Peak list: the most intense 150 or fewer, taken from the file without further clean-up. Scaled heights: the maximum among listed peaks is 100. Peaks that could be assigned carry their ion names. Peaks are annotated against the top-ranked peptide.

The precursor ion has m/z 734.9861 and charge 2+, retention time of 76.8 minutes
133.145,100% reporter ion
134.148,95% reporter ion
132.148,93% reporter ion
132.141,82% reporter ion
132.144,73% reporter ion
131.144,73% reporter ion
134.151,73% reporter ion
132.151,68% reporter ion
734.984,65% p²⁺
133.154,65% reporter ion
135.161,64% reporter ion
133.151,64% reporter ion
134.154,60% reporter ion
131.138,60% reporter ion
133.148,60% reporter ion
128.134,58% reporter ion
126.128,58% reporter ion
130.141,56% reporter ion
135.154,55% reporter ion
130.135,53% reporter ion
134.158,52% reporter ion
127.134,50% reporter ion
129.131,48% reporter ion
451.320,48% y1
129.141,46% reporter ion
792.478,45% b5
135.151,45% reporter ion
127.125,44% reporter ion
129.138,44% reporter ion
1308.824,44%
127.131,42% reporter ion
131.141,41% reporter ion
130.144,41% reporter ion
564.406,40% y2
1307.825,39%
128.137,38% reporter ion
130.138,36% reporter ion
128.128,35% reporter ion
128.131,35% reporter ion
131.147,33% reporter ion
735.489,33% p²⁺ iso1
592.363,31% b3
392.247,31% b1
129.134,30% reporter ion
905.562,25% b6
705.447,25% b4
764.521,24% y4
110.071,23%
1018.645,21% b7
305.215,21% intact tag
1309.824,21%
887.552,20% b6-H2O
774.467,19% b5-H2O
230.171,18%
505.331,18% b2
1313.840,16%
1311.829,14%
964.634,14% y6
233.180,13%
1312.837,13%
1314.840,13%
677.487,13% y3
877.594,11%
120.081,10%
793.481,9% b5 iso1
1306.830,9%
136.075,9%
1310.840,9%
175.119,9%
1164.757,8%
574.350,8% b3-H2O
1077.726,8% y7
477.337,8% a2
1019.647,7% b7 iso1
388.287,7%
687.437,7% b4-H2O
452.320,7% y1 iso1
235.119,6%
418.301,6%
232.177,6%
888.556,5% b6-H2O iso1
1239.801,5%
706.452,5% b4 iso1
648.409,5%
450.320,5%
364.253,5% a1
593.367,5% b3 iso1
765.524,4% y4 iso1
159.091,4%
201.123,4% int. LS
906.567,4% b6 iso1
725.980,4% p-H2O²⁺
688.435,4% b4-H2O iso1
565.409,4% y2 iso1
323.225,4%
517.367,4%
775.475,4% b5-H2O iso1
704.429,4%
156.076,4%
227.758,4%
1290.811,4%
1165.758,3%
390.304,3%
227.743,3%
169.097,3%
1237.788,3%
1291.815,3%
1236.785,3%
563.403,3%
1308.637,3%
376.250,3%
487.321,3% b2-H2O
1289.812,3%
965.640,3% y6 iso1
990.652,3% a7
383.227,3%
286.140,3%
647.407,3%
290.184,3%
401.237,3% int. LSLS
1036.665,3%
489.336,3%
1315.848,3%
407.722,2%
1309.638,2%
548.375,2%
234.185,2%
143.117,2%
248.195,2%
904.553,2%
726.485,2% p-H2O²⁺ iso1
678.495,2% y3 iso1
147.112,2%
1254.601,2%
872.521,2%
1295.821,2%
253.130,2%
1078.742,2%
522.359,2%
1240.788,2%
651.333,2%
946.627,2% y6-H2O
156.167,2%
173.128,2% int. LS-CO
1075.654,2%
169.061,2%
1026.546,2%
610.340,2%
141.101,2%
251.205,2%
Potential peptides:
1) [+304.2071]-SLSLSILK[+304.2071]	99%
PTMs: a TMTpro tag on the N-terminus and a TMTpro tag on K8 | Chemical formula: C55[13C]14H123N11[15N]4O18 | Share of listed intensity explained: 85% | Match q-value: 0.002 | Observed mass: 1467.958 Da

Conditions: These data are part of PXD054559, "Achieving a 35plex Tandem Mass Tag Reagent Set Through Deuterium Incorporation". Sample origin: Homo sapiens. The protease used was trypsin. Fragmentation | HCD.